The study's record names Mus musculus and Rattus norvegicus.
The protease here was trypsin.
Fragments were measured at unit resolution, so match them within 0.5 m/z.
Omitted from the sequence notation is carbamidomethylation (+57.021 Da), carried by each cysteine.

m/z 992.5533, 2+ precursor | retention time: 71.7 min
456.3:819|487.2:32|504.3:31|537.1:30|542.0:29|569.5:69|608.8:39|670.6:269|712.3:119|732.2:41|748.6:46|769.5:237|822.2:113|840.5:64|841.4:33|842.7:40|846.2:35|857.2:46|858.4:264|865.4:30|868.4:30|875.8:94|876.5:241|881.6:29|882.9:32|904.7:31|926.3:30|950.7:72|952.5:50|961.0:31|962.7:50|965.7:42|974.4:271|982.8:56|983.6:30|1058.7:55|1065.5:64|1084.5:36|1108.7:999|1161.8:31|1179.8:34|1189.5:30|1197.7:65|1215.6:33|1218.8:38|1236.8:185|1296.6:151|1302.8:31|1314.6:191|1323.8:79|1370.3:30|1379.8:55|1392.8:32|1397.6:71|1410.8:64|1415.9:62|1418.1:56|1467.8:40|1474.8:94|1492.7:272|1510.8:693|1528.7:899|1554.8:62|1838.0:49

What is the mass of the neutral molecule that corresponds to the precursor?
1983.092 Da, found by subtracting 1.00728 from the m/z and multiplying the difference by 2.

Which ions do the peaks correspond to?
456.3	y4
569.5	y5 +I
670.6	y6 +T
769.5	y7 +V
1108.7	y10 +PEL
1236.8	y11 +Q
1323.8	y12 +S
1410.8	y13 +S
1467.8	y14 +G
1554.8	y15 +S
857.2	y17++ +AS
876.5	b10
1215.6	b13 +PEL
1314.6	b14 +V
1528.7	b16 +TI
1838.0	b19 +PLV
1218.8	y11-H2O
1392.8	y13-H2O
858.4	b10-H2O
1084.5	b12-H2O
1197.7	b13-H2O
1296.6	b14-H2O
1510.8	b16-H2O

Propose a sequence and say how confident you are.
ASLASSGSSQPELVTIPLVK (99%)